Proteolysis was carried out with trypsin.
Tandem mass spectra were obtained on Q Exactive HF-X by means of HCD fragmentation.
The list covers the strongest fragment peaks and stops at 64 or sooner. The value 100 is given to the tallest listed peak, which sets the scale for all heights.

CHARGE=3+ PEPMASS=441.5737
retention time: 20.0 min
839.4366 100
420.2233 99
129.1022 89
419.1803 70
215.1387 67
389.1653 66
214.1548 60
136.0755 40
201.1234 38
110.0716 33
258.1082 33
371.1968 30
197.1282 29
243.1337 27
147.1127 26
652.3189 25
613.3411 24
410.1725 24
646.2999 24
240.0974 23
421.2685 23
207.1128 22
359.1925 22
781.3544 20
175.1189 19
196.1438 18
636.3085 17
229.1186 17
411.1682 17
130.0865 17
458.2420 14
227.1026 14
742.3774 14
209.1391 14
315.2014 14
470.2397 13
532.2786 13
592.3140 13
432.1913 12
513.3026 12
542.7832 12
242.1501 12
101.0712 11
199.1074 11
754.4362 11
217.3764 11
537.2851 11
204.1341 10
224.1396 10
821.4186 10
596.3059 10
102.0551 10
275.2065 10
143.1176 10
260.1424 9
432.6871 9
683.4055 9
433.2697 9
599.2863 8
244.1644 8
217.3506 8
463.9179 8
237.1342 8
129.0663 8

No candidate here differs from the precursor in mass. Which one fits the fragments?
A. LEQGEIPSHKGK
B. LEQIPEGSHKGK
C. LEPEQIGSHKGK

Select B (LEQIPEGSHKGK).

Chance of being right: 0.99
Interpreted peaks: 839.4366 [y8]; 420.2233 [y8++]; 129.1022 [y1-H2O]; 215.1387 [a2]; 110.0716 [H immonium]; 243.1337 [b2]; 147.1127 [y1]; 613.3411 [y6]; 636.3085 [internal PEGSHK]; 130.0865 [y1-NH3]; 742.3774 [y7]; 315.2014 [y3-NH3]; 532.2786 [y10-NH3++]; 101.0712 [Q immonium]; 204.1341 [y2]; 821.4186 [y8-H2O]; 102.0551 [E immonium]